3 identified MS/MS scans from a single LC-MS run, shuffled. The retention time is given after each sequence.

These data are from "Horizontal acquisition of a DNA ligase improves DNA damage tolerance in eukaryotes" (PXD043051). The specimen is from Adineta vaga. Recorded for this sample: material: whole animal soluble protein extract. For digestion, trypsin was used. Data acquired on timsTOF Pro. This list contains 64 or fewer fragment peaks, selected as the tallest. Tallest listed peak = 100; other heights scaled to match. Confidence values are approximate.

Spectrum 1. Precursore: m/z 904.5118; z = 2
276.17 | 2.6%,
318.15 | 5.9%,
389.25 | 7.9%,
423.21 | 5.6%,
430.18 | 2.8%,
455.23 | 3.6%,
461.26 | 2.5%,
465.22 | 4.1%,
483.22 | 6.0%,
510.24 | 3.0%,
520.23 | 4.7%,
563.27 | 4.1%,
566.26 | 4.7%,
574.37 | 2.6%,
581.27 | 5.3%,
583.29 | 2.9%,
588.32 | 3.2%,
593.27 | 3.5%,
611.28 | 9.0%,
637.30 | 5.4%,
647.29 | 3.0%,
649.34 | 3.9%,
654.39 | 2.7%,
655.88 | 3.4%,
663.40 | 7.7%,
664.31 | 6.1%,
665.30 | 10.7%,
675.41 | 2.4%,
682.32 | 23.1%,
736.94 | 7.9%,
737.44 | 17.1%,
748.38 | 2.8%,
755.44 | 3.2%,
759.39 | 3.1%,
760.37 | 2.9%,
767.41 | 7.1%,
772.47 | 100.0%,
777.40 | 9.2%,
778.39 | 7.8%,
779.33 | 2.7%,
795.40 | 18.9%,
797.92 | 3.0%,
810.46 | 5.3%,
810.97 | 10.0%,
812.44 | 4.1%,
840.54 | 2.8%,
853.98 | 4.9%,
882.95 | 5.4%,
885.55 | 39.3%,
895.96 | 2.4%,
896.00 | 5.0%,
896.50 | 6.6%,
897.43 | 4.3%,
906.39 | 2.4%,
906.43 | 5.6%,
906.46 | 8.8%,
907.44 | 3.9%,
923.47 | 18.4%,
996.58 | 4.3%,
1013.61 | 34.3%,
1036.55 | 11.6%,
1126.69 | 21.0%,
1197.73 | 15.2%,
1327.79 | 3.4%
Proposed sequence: TSFFQALQIPTK[+57.0215]ITR, probability 0.90
Peak labels:
276.17 | 2.6% = y2,
318.15 | 5.9% = b3-H2O,
389.25 | 7.9% = y3,
423.21 | 5.6% = internal-FFQ,
430.18 | 2.8% = ?,
455.23 | 3.6% = a4,
461.26 | 2.5% = ?,
465.22 | 4.1% = b4-H2O,
483.22 | 6.0% = b4,
510.24 | 3.0% = internal-SFFQ,
520.23 | 4.7% = ?,
563.27 | 4.1% = ?,
566.26 | 4.7% = ?,
574.37 | 2.6% = y4,
581.27 | 5.3% = ?,
583.29 | 2.9% = a5,
588.32 | 3.2% = ?,
593.27 | 3.5% = b5-H2O,
611.28 | 9.0% = b5,
637.30 | 5.4% = ?,
647.29 | 3.0% = ?,
649.34 | 3.9% = ?,
654.39 | 2.7% = y11-H2O++,
655.88 | 3.4% = ?,
663.40 | 7.7% = y11++,
664.31 | 6.1% = b6-H2O,
665.30 | 10.7% = b6-NH3,
675.41 | 2.4% = y5,
682.32 | 23.1% = b6,
736.94 | 7.9% = y12++,
737.44 | 17.1% = ?,
748.38 | 2.8% = ?,
755.44 | 3.2% = y6-NH3,
759.39 | 3.1% = ?,
760.37 | 2.9% = ?,
767.41 | 7.1% = a7,
772.47 | 100.0% = y6,
777.40 | 9.2% = b7-H2O,
778.39 | 7.8% = b7-NH3,
779.33 | 2.7% = ?,
795.40 | 18.9% = b7,
797.92 | 3.0% = ?,
810.46 | 5.3% = y13++,
810.97 | 10.0% = y13++ 13C,
812.44 | 4.1% = ?,
840.54 | 2.8% = ?,
853.98 | 4.9% = y14++,
882.95 | 5.4% = ?,
885.55 | 39.3% = y7,
895.96 | 2.4% = ?,
896.00 | 5.0% = parent-NH3++,
896.50 | 6.6% = parent-NH3++ 13C,
897.43 | 4.3% = ?,
906.39 | 2.4% = ?,
906.43 | 5.6% = b8-NH3,
906.46 | 8.8% = ?,
907.44 | 3.9% = ?,
923.47 | 18.4% = b8,
996.58 | 4.3% = y8-NH3,
1013.61 | 34.3% = y8,
1036.55 | 11.6% = b9,
1126.69 | 21.0% = y9,
1197.73 | 15.2% = y10,
1327.79 | 3.4% = ?
Recorded at 72.3 min

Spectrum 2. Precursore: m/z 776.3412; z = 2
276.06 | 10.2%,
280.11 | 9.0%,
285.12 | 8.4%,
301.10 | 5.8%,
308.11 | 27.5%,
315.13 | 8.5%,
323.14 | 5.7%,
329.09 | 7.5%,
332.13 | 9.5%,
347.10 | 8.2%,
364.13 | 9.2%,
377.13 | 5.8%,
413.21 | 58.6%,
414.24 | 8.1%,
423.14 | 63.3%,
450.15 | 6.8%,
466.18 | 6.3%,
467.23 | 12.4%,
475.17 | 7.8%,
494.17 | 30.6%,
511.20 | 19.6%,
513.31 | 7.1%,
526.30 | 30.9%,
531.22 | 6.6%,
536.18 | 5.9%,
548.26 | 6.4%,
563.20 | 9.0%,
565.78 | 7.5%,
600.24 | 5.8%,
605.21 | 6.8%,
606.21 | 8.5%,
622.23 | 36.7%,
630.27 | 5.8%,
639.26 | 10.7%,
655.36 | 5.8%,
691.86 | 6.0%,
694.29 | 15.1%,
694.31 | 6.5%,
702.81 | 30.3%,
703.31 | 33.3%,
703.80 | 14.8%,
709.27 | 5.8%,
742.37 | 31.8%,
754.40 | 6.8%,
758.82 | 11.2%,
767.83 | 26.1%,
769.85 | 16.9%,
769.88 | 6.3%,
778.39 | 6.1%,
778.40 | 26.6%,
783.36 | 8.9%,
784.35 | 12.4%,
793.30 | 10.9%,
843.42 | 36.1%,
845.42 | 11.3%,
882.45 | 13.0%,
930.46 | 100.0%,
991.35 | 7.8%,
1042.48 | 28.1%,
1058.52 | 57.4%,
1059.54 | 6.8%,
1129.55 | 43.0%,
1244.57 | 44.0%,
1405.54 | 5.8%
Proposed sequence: FC[+57.0215]DAQSTSEIHEK, probability 0.99
Peak labels:
276.06 | 10.2% = internal-C[+57.0215]D,
280.11 | 9.0% = a2,
285.12 | 8.4% = ?,
301.10 | 5.8% = ?,
308.11 | 27.5% = b2,
315.13 | 8.5% = internal-DAQ,
323.14 | 5.7% = ?,
329.09 | 7.5% = ?,
332.13 | 9.5% = ?,
347.10 | 8.2% = internal-C[+57.0215]DA,
364.13 | 9.2% = ?,
377.13 | 5.8% = ?,
413.21 | 58.6% = y3,
414.24 | 8.1% = ?,
423.14 | 63.3% = b3,
450.15 | 6.8% = ?,
466.18 | 6.3% = a4,
467.23 | 12.4% = internal-SEIH,
475.17 | 7.8% = ?,
494.17 | 30.6% = b4,
511.20 | 19.6% = ?,
513.31 | 7.1% = ?,
526.30 | 30.9% = y4,
531.22 | 6.6% = ?,
536.18 | 5.9% = ?,
548.26 | 6.4% = ?,
563.20 | 9.0% = ?,
565.78 | 7.5% = ?,
600.24 | 5.8% = ?,
605.21 | 6.8% = b5-NH3,
606.21 | 8.5% = ?,
622.23 | 36.7% = b5,
630.27 | 5.8% = ?,
639.26 | 10.7% = ?,
655.36 | 5.8% = ?,
691.86 | 6.0% = ?,
694.29 | 15.1% = b12-H2O++,
694.31 | 6.5% = ?,
702.81 | 30.3% = y12++,
703.31 | 33.3% = y12++ 13C,
703.80 | 14.8% = ?,
709.27 | 5.8% = b6,
742.37 | 31.8% = y6,
754.40 | 6.8% = ?,
758.82 | 11.2% = ?,
767.83 | 26.1% = parent-NH3++,
769.85 | 16.9% = ?,
769.88 | 6.3% = ?,
778.39 | 6.1% = ?,
778.40 | 26.6% = ?,
783.36 | 8.9% = ?,
784.35 | 12.4% = ?,
793.30 | 10.9% = ?,
843.42 | 36.1% = y7,
845.42 | 11.3% = ?,
882.45 | 13.0% = ?,
930.46 | 100.0% = y8,
991.35 | 7.8% = ?,
1042.48 | 28.1% = ?,
1058.52 | 57.4% = y9,
1059.54 | 6.8% = ?,
1129.55 | 43.0% = y10,
1244.57 | 44.0% = y11,
1405.54 | 5.8% = ?
Recorded at 15.5 min

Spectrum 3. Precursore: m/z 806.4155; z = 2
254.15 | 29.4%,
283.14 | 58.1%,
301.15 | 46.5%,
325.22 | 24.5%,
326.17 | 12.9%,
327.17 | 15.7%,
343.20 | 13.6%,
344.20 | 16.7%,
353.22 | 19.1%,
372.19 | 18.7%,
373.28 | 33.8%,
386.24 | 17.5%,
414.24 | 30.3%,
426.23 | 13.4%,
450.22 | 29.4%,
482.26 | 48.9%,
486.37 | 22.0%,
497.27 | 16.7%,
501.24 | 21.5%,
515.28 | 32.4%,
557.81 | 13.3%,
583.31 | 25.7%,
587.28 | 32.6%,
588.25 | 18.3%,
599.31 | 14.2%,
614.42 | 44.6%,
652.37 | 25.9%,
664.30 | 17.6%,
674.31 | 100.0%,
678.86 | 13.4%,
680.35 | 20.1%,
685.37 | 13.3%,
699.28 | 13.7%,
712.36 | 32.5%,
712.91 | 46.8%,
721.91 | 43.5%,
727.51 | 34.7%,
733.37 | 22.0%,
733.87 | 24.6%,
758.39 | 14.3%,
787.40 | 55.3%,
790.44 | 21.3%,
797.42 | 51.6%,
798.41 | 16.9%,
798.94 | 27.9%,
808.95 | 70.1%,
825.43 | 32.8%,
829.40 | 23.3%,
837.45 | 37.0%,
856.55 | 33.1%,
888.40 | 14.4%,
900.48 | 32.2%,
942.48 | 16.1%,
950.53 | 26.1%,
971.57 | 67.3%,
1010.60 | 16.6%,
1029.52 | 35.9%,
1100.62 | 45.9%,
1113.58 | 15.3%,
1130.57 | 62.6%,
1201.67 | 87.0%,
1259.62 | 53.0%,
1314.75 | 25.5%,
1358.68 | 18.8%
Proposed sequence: PGVVETELLSHSTDK, probability 0.99
Peak labels:
254.15 | 29.4% = b3,
283.14 | 58.1% = ?,
301.15 | 46.5% = ?,
325.22 | 24.5% = a4,
326.17 | 12.9% = ?,
327.17 | 15.7% = ?,
343.20 | 13.6% = ?,
344.20 | 16.7% = ?,
353.22 | 19.1% = b4,
372.19 | 18.7% = ?,
373.28 | 33.8% = ?,
386.24 | 17.5% = ?,
414.24 | 30.3% = ?,
426.23 | 13.4% = ?,
450.22 | 29.4% = y4,
482.26 | 48.9% = b5,
486.37 | 22.0% = ?,
497.27 | 16.7% = ?,
501.24 | 21.5% = ?,
515.28 | 32.4% = ?,
557.81 | 13.3% = ?,
583.31 | 25.7% = b6,
587.28 | 32.6% = y5,
588.25 | 18.3% = ?,
599.31 | 14.2% = ?,
614.42 | 44.6% = ?,
652.37 | 25.9% = ?,
664.30 | 17.6% = ?,
674.31 | 100.0% = y6,
678.86 | 13.4% = ?,
680.35 | 20.1% = ?,
685.37 | 13.3% = ?,
699.28 | 13.7% = ?,
712.36 | 32.5% = b7,
712.91 | 46.8% = ?,
721.91 | 43.5% = ?,
727.51 | 34.7% = ?,
733.37 | 22.0% = b14++,
733.87 | 24.6% = b14++ 13C,
758.39 | 14.3% = ?,
787.40 | 55.3% = y7,
790.44 | 21.3% = ?,
797.42 | 51.6% = parent-H2O++,
798.41 | 16.9% = ?,
798.94 | 27.9% = ?,
808.95 | 70.1% = ?,
825.43 | 32.8% = b8,
829.40 | 23.3% = ?,
837.45 | 37.0% = ?,
856.55 | 33.1% = ?,
888.40 | 14.4% = ?,
900.48 | 32.2% = y8,
942.48 | 16.1% = ?,
950.53 | 26.1% = ?,
971.57 | 67.3% = ?,
1010.60 | 16.6% = ?,
1029.52 | 35.9% = y9,
1100.62 | 45.9% = ?,
1113.58 | 15.3% = ?,
1130.57 | 62.6% = y10,
1201.67 | 87.0% = ?,
1259.62 | 53.0% = y11,
1314.75 | 25.5% = ?,
1358.68 | 18.8% = y12
Recorded at 75.8 min